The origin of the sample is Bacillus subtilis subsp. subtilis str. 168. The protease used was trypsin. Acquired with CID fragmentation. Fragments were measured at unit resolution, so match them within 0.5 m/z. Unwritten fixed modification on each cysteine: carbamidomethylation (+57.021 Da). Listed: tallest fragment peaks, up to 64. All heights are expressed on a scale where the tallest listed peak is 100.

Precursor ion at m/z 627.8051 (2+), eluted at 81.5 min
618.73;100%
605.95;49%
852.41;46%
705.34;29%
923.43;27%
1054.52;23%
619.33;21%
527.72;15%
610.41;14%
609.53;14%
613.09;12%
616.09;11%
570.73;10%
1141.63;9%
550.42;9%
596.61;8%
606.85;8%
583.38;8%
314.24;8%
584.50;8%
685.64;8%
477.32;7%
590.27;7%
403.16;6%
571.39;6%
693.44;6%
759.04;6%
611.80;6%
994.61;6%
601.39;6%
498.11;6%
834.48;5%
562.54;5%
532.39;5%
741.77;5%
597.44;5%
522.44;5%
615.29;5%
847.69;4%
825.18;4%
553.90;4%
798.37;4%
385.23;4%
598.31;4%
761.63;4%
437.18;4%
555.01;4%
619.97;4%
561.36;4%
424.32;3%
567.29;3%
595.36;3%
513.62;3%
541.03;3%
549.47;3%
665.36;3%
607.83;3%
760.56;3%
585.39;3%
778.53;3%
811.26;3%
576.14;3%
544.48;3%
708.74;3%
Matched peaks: y4 (477.32) | y5 +I (590.27) | y6 +D (705.34) | y7 +F (852.41) | y8 +A (923.43) | y9 +M (1054.52) | y9^2 (527.72) | y10 +S (1141.63) | b4 (403.16) | b5 +F (550.42) | b6 +D (665.36) | b7 +I (778.53) | y7-H2O (834.48) | b3-H2O (314.24) | b4-H2O (385.23) | p-H2O^2 (618.73)
Proposed peptides:
#1 ISMAFDINESK - 0.99
Monoisotopic mass: 1253.5962 Da
Precursor error: -0.4 ppm
Intensity explained: 48%
Bond coverage: 7 of 10
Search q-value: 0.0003
Protein match: Redox-sensing transcriptional repressor Rex (rex, O05521)
Residues: 113-123
Neutral mass: 1253.596 Da
Order not fixed by the main ion series: N8-K11